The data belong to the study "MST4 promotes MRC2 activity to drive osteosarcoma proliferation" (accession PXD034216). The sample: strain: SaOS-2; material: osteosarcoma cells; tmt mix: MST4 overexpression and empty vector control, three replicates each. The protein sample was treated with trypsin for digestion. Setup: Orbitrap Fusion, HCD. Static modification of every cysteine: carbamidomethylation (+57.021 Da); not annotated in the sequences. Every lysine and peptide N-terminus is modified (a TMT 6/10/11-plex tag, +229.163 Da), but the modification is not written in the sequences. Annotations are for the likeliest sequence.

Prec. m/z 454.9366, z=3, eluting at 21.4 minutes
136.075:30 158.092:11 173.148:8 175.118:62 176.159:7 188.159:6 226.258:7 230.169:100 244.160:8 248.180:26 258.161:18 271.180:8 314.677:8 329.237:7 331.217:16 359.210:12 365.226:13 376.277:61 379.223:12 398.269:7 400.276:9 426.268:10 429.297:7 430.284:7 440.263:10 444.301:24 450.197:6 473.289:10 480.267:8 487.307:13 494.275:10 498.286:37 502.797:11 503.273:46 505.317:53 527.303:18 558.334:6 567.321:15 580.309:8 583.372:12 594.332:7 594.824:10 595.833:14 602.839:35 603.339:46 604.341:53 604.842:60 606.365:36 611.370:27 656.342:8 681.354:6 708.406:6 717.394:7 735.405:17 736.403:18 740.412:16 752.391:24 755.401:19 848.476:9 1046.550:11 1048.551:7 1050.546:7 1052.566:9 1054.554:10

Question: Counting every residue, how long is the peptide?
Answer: 7 residues.

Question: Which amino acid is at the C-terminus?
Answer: K (lysine).

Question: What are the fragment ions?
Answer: {"376.277": "y1 +K", "505.317": "y2 +E", "606.365": "y3 +T", "735.405": "y4 +E", "848.476": "y5 +L", "502.797": "y6^2+ +R", "359.210": "b1 +E", "258.161": "b2^2+ +R", "379.223": "b4^2+ +LE", "494.275": "b6^2+ +TE", "487.307": "y2-H2O", "244.160": "y2-H2O^2+", "717.394": "y4-H2O", "498.286": "b2-NH3", "611.370": "b3-NH3", "740.412": "b4-NH3", "331.217": "a1", "230.169": "tag ion"}

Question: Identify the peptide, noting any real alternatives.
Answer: ERLETEK
Probability: 99%

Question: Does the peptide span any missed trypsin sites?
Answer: Yes: after R2 (1 in all).